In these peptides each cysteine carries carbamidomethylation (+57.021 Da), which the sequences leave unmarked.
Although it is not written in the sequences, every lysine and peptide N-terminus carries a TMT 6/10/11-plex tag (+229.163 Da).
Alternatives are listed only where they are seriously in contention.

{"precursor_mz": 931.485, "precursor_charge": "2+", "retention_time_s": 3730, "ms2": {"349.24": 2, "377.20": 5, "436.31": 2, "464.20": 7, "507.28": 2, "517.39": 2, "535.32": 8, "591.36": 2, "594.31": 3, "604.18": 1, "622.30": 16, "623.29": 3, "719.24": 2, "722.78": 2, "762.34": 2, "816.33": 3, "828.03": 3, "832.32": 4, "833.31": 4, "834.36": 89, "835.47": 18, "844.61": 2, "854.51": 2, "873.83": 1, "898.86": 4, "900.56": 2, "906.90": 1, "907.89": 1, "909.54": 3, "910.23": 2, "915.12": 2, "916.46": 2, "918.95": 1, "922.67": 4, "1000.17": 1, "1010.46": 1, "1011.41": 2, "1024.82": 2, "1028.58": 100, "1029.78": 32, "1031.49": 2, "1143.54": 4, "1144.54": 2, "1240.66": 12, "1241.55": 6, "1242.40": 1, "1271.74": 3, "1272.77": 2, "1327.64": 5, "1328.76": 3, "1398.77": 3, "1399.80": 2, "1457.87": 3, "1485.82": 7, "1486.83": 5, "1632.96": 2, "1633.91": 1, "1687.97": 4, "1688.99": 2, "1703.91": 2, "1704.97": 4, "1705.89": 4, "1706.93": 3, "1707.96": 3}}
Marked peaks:
  349.24 a1
  377.20 b1
  464.20 b2
  507.28 a3
  535.32 b3
  591.36 y4
  594.31 a4
  622.30 b4
  623.29 b4 iso1
  816.33 b6-H2O
  832.32 y6
  834.36 b6
  835.47 b6 iso1
  922.67 precursor-H2O²⁺
  1028.58 y8
  1240.66 y10
  1241.55 y10 iso1
  1271.74 b10
  1272.77 b10 iso1
  1327.64 y11
  1328.76 y11 iso1
  1398.77 y12
  1399.80 y12 iso1
  1457.87 b11
  1485.82 y13
  1486.83 y13 iso1
  1687.97 b13
  1688.99 b13 iso1
Candidate peptides: {"FSASPDPVLQWTER": "near certain"}
PTMs: only the fixed ones; Molecular formula: C82[13C]4H129N20[15N]O25; Monoisotopic mass: 1860.9573 Da; Matched intensity: 75%; Backbone bonds with an ion: 9 of 13; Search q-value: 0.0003; Source protein: F-box only protein 17 (FBXO17, Q96EF6); Protein positions: 214-227; Species: Homo sapiens

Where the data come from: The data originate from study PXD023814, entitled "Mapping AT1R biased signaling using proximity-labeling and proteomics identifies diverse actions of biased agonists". The biological source of the sample is Homo sapiens. Sample details: material: cells (streptavidin-enriched proximity-labeled proteins); genotype: doxycycline-inducible AT1R-APEX overexpression; extract: biotin-streptavidin enrichment; method: TMT multiplexed labeling, Orbitrap. The peptides result from digestion with trypsin. Fragmented using CID. Fragments were measured at unit resolution, so match them within 0.5 m/z.